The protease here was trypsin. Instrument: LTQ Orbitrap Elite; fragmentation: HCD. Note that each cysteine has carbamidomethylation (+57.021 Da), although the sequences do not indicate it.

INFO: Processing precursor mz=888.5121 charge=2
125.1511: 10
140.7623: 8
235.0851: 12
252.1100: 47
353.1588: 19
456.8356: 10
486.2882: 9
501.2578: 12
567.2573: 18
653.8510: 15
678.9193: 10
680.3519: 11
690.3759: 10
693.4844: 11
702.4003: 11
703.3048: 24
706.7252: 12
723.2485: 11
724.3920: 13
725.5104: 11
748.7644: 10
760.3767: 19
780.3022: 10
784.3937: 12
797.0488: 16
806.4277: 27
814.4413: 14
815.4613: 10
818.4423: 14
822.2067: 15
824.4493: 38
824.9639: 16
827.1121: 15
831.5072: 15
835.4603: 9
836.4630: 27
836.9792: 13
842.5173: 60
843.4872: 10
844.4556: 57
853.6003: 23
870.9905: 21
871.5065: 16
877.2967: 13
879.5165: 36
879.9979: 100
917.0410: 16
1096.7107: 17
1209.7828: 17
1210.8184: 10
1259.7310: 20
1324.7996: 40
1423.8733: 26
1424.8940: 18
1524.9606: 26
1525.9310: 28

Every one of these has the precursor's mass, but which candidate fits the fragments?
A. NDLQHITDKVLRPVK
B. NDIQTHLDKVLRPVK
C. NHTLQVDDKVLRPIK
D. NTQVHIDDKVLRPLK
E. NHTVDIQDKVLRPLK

E
Compare the matched b and y ions: 1 for A, 1 for B, 6 for C, 3 for D and 9 for E.

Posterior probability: 0.99
Labelled peaks:
725.5104  y6
853.6003  y7
1209.7828  y10
1324.7996  y11
1423.8733  y12
252.1100  b2
353.1588  b3
567.2573  b5
815.4613  b14^2
235.0851  b2-NH3
879.5165  precursor-H2O^2
879.9979  precursor-NH3^2